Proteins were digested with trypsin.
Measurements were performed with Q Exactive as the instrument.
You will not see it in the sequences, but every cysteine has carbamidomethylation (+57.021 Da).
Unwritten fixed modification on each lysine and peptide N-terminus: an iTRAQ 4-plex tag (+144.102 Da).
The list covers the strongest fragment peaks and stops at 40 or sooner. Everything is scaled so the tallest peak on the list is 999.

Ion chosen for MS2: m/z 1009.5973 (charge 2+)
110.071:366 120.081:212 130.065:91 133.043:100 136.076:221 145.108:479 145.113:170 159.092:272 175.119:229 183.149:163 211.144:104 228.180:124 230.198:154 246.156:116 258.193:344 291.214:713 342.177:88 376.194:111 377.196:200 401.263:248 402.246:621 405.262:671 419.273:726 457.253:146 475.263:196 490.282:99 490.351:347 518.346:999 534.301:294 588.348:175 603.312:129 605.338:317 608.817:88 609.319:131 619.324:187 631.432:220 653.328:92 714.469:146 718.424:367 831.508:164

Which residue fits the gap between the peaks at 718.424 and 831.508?
Between the peaks lies a gap of 113.084, matching leucine or isoleucine (L/I), for which the residue mass is 113.084.

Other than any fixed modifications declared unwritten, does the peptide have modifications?
None to report.

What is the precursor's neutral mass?
First m/z − 1.00728, then × 2: 2017.180 Da.

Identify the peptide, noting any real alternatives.
IFLLTNNNLLLADQK
Estimated confidence: 99%
Other possibilities: none

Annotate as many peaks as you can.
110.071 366 unassigned
120.081 212 Imm-F
130.065 91 unassigned
133.043 100 unassigned
136.076 221 unassigned
145.108 479 cleaved tag
145.113 170 unassigned
159.092 272 unassigned
175.119 229 unassigned
183.149 163 unassigned
211.144 104 unassigned
228.180 124 unassigned
230.198 154 a1
246.156 116 unassigned
258.193 344 b1
291.214 713 y1
342.177 88 int(NNL)
376.194 111 unassigned
377.196 200 unassigned
401.263 248 y2-H2O
402.246 621 y2-NH3
405.262 671 b2
419.273 726 y2
457.253 146 unassigned
475.263 196 unassigned
490.282 99 unassigned
490.351 347 a3
518.346 999 b3
534.301 294 y3
588.348 175 unassigned
603.312 129 unassigned
605.338 317 y4
608.817 88 unassigned
609.319 131 unassigned
619.324 187 unassigned
631.432 220 b4
653.328 92 unassigned
714.469 146 b5-H2O
718.424 367 y5
831.508 164 y6